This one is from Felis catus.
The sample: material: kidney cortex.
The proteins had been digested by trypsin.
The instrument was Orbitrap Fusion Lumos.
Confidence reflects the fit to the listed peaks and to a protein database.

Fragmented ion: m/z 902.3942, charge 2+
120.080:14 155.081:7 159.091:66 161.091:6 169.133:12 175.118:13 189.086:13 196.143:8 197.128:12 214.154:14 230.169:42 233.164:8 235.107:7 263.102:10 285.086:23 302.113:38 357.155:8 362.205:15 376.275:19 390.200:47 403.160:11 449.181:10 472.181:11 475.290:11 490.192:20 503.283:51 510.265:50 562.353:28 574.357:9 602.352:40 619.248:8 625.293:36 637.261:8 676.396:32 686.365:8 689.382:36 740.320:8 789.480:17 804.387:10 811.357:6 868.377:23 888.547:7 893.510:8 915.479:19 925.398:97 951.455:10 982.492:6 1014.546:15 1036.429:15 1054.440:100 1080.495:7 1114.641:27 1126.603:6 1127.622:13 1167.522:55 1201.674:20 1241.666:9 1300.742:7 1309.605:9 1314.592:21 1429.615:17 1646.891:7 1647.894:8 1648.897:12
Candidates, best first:
#1 STWDFIEGGADDSFTR - 99%
Modified residues: none | Chemical formula: C79H110N20O29 | Precursor error: -0.5 ppm | Cleavages seen: 12 of 15 | Protein: FMN hydroxy acid dehydrogenase domain-containing protein (HAO2, A0ABI8A0E3) | Species: Felis catus | Precursor neutral mass: 1802.774 Da
Ion assignments: 120.080 imm(F); 159.091 imm(W); 161.091 a2+; 175.118 y1+; 189.086 b2+; 235.107 internal SF; 263.102 internal DF; 302.113 internal WD; 357.155 b3-H2O+; 390.200 internal FIE; 403.160 internal TWD; 449.181 internal WDF; 472.181 b4-H2O+; 490.192 b4+; 510.265 y4+; 619.248 b5-H2O+; 625.293 y5+; 637.261 b5+; 740.320 y6+; 811.357 y7+; 868.377 y8+; 925.398 y9+; 1036.429 y10-H2O+; 1054.440 y10+; 1167.522 y11+; 1314.592 y12+; 1429.615 y13+